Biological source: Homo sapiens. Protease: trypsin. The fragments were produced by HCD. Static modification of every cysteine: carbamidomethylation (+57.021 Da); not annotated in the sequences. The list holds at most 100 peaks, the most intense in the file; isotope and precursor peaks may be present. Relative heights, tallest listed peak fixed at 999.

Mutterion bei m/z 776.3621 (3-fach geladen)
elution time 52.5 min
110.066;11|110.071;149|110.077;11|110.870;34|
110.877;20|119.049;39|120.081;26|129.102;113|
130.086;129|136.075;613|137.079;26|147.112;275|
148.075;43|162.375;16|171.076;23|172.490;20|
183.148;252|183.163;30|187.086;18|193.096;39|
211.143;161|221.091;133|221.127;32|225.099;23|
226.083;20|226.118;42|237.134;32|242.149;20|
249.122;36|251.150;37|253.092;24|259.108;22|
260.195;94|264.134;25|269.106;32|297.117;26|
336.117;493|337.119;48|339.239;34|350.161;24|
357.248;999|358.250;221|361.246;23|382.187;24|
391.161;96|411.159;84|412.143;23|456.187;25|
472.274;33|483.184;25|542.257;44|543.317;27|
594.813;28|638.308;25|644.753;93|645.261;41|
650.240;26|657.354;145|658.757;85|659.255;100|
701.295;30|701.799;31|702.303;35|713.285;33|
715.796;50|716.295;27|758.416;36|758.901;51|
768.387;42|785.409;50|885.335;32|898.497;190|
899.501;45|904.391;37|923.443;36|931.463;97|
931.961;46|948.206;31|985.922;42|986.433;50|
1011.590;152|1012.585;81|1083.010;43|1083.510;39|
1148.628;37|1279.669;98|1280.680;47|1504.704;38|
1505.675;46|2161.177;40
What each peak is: 110.07: immonium H, 129.10: y1-18, 130.09: y1-17, 136.08: immonium Y, 137.08: immonium Y+i, 147.11: y1, 183.15: int. PL-28, 193.10: a2, 211.14: int. PL, 221.09: b2, 225.10: int. DH-28, 237.13: int. HV, 242.15: int. LQ, 251.15: int. HL, 253.09: int. DH, 260.20: y2, 269.11: int. MH, 336.12: b3, 337.12: b3+i, 339.24: y3-18, 357.25: y3, 358.25: y3+i, 382.19: int. MHL, 472.27: y4, 483.18: int. TEDH, 543.32: y5, 650.24: b11-17^2, 657.35: y6, 658.76: b11^2, 659.26: b11^2+i, 758.42: y13^2, 768.39: y7-17, 785.41: y7, 898.50: y8, 899.50: y8+i, 985.92: b17^2, 1011.59: y9, 1012.59: y9+i, 1148.63: y10, 1279.67: y11, 1280.68: y11+i
Call: YGN(deam)MTEDHVMHLLQNADPLK [0.99]
Calculated mass: 2326.0722 Da; Backbone bonds with an ion: 14 of 19; Protein: HLA class II histocompatibility antigen gamma chain (CD74, P04233); Residues: 134-153